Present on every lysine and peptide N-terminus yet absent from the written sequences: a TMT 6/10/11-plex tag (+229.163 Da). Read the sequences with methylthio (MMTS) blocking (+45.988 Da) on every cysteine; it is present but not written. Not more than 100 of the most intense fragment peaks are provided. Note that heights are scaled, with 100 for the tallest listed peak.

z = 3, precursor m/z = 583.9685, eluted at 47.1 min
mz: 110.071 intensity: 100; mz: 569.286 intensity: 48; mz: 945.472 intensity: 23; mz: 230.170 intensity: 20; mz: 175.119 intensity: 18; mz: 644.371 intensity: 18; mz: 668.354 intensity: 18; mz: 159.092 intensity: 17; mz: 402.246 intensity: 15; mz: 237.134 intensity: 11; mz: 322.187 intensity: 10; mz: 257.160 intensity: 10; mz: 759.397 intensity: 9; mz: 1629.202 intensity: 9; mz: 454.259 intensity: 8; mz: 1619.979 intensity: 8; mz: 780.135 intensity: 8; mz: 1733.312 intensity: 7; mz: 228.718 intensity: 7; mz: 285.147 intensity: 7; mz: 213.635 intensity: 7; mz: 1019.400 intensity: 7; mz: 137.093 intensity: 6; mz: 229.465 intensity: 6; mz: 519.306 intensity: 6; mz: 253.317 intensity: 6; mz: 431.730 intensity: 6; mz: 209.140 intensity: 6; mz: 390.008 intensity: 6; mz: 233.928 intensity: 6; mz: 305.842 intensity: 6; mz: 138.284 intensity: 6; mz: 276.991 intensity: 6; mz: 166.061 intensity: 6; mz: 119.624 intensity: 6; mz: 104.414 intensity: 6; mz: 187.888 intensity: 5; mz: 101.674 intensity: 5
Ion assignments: y1 +R = 175.119, y4 +GAV = 402.246, y6 +IE = 644.371, y7 +D = 759.397, y8 +W = 945.472, b2 +SH = 454.259, b3 +D = 569.286, b3^2 = 285.147, b4 +V = 668.354, y2-NH3 = 257.160, internal-VH-CO = 209.140, internal-VH = 237.134, imm H = 110.071, imm W = 159.092, whole tag = 230.170
Putative peptide: SHDVHWDIEGAVR
Confidence: 0.99
Chemical formula: C74[13C]4H117N22[15N]O23
Precursor error: +2.3 ppm
Cleavages seen: 8 of 12
Protein: Phosphatidylinositol glycan anchor biosynthesis class S (PIGS, G1T645)
Position in protein: 222-234
Organism: Oryctolagus cuniculus
Neutral mass: 1748.884 Da

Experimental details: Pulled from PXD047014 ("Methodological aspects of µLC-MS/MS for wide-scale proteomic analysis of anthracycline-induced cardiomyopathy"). Organism(s): Oryctolagus cuniculus. Sample details: strain: New Zealand White; material: left ventricular myocardium; tmt channels: daunorubicin-treated and saline control, 3 animals each. The proteins underwent trypsin digestion. Instrument used: Q Exactive. Fragmentation used: HCD.